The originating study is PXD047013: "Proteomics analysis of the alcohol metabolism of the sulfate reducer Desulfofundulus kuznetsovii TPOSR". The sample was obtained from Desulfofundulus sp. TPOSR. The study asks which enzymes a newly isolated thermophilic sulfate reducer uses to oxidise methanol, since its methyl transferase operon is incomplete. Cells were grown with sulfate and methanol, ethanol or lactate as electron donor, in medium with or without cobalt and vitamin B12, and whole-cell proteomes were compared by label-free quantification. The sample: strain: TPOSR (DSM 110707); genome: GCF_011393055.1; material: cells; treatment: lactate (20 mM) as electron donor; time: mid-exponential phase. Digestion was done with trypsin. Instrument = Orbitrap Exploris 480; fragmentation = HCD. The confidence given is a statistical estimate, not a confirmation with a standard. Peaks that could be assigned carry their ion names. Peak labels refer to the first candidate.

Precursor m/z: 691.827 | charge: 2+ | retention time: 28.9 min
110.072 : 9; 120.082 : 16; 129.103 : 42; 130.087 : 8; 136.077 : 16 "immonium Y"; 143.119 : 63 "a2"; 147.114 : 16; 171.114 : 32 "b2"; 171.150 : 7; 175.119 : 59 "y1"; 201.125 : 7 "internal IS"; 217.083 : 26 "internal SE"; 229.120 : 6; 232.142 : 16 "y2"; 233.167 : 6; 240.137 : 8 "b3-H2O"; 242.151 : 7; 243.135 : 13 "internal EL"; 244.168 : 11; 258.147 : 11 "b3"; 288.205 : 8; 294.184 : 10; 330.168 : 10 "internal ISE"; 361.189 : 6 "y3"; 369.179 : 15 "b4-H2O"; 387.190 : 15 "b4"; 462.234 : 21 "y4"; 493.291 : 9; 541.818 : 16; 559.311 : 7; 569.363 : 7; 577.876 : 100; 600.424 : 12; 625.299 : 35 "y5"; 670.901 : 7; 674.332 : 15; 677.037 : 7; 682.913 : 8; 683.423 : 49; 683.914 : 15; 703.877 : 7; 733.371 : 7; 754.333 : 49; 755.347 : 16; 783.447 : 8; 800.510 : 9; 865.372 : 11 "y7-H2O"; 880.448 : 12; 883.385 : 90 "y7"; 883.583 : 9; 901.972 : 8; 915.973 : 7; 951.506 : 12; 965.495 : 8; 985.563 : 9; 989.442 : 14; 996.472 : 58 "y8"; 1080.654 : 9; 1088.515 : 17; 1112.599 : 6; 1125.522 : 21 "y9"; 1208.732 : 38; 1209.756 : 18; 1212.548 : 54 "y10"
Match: GISELEEYTEGR
Assignment confidence: 0.99
Modifications: none
Elemental formula: C58H91N15O24
Calculated monoisotopic mass: 1381.6361 Da
Explained intensity: 47%
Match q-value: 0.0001
Measured neutral mass: 1381.639 Da
Residues the ladder does not order: G1-I2